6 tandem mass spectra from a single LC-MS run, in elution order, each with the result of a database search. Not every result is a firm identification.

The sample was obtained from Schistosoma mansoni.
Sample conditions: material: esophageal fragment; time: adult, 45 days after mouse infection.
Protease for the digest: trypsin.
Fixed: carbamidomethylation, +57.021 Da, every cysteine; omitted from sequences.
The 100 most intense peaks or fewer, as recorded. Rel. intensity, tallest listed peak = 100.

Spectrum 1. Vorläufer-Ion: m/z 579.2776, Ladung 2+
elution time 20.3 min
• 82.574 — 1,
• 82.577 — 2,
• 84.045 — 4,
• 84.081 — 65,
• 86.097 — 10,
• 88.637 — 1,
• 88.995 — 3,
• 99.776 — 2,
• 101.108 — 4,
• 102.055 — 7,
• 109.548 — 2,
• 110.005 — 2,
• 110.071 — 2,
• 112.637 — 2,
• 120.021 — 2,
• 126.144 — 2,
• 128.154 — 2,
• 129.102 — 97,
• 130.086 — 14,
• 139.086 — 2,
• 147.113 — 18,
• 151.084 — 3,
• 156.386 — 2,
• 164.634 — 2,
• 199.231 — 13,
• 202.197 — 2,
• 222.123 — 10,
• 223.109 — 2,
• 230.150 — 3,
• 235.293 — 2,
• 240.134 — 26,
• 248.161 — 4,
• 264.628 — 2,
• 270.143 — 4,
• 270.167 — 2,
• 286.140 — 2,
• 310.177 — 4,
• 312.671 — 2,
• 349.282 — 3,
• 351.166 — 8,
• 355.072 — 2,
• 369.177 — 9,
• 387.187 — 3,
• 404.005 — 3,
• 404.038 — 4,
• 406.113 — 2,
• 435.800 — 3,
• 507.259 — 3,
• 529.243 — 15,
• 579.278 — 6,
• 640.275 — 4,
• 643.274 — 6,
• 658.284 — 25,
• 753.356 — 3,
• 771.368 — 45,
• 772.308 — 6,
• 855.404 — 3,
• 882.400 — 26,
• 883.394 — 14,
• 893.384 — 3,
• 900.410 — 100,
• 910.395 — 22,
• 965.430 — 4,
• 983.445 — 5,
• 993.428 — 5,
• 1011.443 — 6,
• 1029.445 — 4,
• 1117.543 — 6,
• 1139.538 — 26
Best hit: no peptide assigned

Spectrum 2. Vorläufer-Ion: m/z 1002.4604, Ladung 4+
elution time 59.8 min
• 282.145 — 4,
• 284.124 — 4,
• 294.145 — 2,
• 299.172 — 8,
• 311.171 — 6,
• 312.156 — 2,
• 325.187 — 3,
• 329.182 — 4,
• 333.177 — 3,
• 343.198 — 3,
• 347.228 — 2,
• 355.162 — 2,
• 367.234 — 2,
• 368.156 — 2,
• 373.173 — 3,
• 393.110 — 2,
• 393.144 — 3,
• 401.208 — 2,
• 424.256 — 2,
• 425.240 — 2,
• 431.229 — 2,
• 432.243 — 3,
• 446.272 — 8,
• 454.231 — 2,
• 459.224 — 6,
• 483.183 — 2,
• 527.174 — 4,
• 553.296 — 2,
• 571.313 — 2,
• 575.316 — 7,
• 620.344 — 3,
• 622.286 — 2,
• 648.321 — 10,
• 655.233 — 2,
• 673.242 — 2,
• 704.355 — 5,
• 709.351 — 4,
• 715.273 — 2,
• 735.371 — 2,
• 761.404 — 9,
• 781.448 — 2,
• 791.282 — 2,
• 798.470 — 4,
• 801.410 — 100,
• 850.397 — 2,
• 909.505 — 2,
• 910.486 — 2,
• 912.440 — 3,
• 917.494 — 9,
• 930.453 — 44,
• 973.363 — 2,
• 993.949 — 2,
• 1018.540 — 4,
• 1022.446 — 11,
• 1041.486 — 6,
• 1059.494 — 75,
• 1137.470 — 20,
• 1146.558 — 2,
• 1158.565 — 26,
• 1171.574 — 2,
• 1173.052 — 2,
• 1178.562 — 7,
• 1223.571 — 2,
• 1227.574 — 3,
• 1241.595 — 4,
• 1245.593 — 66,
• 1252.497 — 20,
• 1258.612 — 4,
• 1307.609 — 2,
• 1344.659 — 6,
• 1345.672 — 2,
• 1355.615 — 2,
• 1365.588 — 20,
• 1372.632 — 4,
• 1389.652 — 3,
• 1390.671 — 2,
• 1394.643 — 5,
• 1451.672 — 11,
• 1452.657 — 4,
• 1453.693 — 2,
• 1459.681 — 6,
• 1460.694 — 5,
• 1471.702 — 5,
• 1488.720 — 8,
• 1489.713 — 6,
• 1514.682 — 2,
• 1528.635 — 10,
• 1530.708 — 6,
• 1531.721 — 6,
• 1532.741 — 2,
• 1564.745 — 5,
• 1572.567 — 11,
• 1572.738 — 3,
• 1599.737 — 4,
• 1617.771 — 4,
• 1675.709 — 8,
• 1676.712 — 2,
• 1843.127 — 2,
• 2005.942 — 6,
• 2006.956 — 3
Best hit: (pyro)-QLTVEKVEDESMVEQQDGDM(ox)SVADVSVEEPEESIAR [probable, 90%]
Peak identities:
333.177 b6-17^2+
373.173 internal SVAD
401.208 y7^2+
425.240 b4
446.272 y4
575.316 y5
704.355 y6
781.448 b7
801.410 y7
850.397 y16-17^2+
910.486 b8
912.440 y8-18
930.453 y8
1041.486 y9-18
1059.494 y9
1137.470 b20-17^2+
1158.565 y10
1223.571 b11-18
1227.574 y11-18
1241.595 b11
1245.593 y11
1344.659 y12
1345.672 y12 13C
1355.615 b12-17
1372.632 b12
1453.693 b13-18
1459.681 y13
1460.694 y13 13C
1471.702 b13

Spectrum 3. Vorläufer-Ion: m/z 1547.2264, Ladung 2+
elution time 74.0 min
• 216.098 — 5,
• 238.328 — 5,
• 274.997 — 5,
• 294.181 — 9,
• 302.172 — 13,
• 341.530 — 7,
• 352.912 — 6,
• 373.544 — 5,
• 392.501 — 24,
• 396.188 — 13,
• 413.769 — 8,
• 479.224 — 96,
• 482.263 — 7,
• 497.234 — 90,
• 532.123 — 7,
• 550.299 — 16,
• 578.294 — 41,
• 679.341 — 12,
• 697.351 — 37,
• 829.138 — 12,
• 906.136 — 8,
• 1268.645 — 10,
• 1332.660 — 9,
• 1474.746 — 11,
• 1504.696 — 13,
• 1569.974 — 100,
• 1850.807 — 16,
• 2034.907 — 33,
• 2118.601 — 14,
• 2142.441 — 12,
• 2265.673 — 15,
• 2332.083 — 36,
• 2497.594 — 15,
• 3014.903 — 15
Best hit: (pyro)-QIGNTVTPTVTFTMDGDKMTM(ox)LTESTFK [possible, 60%]; or (pyro)-QIGNTVTPTVTFTMDGDKM(ox)TMLTESTFK [unlikely, 30%]
Localization is not certain.
Peak identities, assuming the first:
216.098 internal NT
294.181 y2
302.172 internal TVT
396.188 b4
479.224 b5-18
482.263 y4
497.234 b5
578.294 b6-18
679.341 b7-18
697.351 b7
1332.660 y11
1474.746 b14
1504.696 y13

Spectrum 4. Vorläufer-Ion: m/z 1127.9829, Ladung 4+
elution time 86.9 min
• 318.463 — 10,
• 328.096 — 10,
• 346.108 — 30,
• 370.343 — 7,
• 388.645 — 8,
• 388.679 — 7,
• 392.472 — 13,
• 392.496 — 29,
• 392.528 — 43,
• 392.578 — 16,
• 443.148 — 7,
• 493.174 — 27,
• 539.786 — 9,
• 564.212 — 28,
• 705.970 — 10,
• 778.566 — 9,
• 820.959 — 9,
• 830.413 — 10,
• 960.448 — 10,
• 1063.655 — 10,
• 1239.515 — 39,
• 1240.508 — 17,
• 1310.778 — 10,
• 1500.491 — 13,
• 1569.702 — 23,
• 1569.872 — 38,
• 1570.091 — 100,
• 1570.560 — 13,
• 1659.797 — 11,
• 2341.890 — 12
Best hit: (pyro)-QSM(ox)FALEPVDDFDLDHWGNFEPIHSLDDPSTMMEQMER [possible, 60%]
Peak identities:
328.096 b3-18
346.108 b3
493.174 b4
564.212 b5
1239.515 y10
1240.508 y10 13C
1569.702 b27-17^2+

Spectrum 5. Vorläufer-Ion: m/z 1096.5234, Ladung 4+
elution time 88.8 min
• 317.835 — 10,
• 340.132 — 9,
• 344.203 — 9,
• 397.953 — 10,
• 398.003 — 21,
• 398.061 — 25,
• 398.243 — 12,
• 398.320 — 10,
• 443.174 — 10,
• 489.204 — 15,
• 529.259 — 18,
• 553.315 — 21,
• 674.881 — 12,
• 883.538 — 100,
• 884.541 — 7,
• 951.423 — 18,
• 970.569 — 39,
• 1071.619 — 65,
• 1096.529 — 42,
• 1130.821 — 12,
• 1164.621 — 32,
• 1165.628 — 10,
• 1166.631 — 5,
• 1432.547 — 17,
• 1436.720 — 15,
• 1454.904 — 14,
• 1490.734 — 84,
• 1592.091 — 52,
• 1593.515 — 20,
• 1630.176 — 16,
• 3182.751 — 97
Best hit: ALDTQCYVGMCSPACNLELDYISHAESLITSPWGIVIAK [possible, 60%]
Peak identities:
529.259 b5
553.315 internal PWGIV
883.538 y8
884.541 y8 13C
951.423 b8
970.569 y9
1071.619 y10
1096.529 prec^4+

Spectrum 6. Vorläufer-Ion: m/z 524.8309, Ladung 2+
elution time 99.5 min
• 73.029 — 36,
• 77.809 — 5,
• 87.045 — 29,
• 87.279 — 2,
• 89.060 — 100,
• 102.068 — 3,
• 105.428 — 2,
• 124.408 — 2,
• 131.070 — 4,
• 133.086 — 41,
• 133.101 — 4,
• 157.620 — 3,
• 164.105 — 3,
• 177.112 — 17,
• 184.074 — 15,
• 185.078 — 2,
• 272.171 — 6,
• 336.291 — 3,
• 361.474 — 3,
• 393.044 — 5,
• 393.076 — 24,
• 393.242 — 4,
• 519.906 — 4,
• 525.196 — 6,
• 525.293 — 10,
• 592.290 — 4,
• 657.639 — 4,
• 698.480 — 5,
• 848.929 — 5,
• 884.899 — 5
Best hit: not identified